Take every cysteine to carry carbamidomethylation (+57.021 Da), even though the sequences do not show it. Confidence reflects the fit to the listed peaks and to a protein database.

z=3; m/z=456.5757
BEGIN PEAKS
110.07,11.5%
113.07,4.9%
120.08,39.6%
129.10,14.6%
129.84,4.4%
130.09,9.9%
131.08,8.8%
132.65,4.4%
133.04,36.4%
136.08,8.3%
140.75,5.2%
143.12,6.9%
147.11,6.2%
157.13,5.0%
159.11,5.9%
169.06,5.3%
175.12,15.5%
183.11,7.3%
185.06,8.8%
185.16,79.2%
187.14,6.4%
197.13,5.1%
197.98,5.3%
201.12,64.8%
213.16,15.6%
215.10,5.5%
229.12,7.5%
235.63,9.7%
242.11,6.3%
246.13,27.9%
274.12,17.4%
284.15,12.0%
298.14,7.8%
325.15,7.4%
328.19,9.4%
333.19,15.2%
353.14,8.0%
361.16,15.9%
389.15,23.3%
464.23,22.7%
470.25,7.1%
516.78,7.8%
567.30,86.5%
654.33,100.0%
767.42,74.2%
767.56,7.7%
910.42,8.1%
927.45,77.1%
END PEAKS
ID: LVDICLSPHGTR
Estimated confidence: almost certain, 99%
Formula: C58H98N18O18S | Precursor mass error: +1.9 ppm | Explained intensity: 79% | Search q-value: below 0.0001 | Source protein: Pumilio-family RNA binding repeat-containing protein (TGME49_260600, S8F7J5) | Species: Toxoplasma gondii | Neutral mass: 1366.705 Da
Fragment annotation: 110.07 -> Imm-H; 133.04 -> Imm-C(cam); 175.12 -> y(1); 183.11 -> int(LS-18); 185.16 -> a(2); 201.12 -> int(LS); 213.16 -> b(2); 215.10 -> int(VD); 229.12 -> int(DI); 235.63 -> y(4)^2; 246.13 -> int(IC-28); 274.12 -> int(IC); 284.15 -> y(5)^2; 328.19 -> b(3); 333.19 -> y(3); 361.16 -> int(CLS); 389.15 -> int(DIC); 464.23 -> y(8)^2; 470.25 -> y(4); 567.30 -> y(5); 654.33 -> y(6); 767.42 -> y(7); 910.42 -> y(8)-17; 927.45 -> y(8)

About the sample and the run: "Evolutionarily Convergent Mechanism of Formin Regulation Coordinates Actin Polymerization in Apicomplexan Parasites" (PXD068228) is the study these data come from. Origin (species): Toxoplasma gondii ME49. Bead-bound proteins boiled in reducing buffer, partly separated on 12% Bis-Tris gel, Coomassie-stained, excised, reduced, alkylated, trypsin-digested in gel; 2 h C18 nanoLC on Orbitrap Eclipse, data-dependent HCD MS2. Recorded for this sample: strain: ME49; extract: in-gel tryptic digest. Proteolysis: trypsin. The instrument was Orbitrap Eclipse.